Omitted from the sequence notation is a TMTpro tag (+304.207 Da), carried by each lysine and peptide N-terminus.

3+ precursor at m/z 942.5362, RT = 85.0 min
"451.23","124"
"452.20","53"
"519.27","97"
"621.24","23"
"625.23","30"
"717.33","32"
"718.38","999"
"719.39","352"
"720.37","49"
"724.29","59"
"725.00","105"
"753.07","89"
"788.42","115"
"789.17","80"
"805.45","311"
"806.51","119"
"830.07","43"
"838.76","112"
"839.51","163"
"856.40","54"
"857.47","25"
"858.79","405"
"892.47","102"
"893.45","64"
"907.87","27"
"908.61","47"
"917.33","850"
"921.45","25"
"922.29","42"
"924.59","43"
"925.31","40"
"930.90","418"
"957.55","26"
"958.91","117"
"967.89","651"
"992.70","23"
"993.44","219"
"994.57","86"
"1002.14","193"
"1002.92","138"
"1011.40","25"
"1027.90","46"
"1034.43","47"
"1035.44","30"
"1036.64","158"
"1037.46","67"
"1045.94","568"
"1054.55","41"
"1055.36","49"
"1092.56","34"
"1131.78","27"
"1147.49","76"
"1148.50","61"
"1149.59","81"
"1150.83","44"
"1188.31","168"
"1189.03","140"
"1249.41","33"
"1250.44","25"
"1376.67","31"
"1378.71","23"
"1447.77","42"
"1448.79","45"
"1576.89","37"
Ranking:
- TIPM[+15.9949]SAIITQAGATGVTSSPGIK	99%
Calculated monoisotopic mass: 2824.5865 Da; Precursor error: +0.1 ppm; Intensity explained: 70%; Cleavages seen: 15 of 22; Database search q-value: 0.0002; Source protein: Host cell factor 1 (HCFC1, P51610); Taxon: Homo sapiens; Residues whose order the peaks leave open: T1-I2, P3-A6, T9-Q10, A13-T14, G21-I22
Fragment ions: y1 (451.23) | b2 (519.27) | y3 (621.24) | y4 (718.38) | y4 M+1 (719.39) | b11²⁺ (724.29) | b12²⁺ (753.07) | b13²⁺ or y5-NH3 (788.42) | y5 (805.45) | y5 M+1 (806.51) | b14-H2O²⁺ (830.07) | b14²⁺ (838.76) | y6 (892.47) | b16²⁺ (917.33) | b6 (921.45) | b17-H2O²⁺ or b17-NH3²⁺ (958.91) | b17²⁺ (967.89) | y7 (993.44) | y7 M+1 (994.57) | b18-H2O²⁺ (1002.14) | b7 (1034.43) | b7 M+1 (1035.44) | b19-H2O²⁺ (1045.94) | b19²⁺ (1054.55) | y8 (1092.56) | b8 (1147.49) | b8 M+1 (1148.50) | y9 (1149.59) | b22²⁺ (1188.31) | b10 (1376.67) | y12 (1378.71) | b11 (1447.77) | b11 M+1 (1448.79)

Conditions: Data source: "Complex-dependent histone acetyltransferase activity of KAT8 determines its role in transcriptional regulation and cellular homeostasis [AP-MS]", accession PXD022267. The analysed material came from Homo sapiens. Experimental condition: strain: THP-1; material: cells, anti-FLAG immunoprecipitate; treatment: anti-FLAG pull-down; mixed bait: parental, FLAG-KANSL2, FLAG-KANSL3, FLAG-KAT8. Proteins were subjected to digestion with trypsin. Measured on Orbitrap Fusion Lumos (CID). Fragment masses are of low resolution, good to about 0.5 m/z.